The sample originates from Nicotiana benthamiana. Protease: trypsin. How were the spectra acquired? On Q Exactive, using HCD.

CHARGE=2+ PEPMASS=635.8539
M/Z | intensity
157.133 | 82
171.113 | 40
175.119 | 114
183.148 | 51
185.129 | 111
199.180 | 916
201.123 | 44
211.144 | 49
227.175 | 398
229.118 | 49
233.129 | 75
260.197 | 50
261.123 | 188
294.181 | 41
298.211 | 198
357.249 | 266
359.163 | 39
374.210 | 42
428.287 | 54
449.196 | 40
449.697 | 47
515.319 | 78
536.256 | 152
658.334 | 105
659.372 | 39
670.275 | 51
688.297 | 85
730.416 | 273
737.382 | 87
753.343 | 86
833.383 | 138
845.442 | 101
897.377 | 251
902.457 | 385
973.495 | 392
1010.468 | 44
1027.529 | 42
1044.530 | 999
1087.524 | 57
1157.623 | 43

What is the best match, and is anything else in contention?
IIAAGDSQSAPLK
Confidence in the match: 0.99

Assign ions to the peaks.
260.197	y_2
357.249	y_3
428.287	y_4
515.319	y_5
730.416	y_7
845.442	y_8
902.457	y_9
973.495	y_10
1044.530	y_11
1157.623	y_12
227.175	b_2
298.211	b_3
199.180	a_2
157.133	int. IA-CO
183.148	int. PL-CO
185.129	int. IA
211.144	int. PL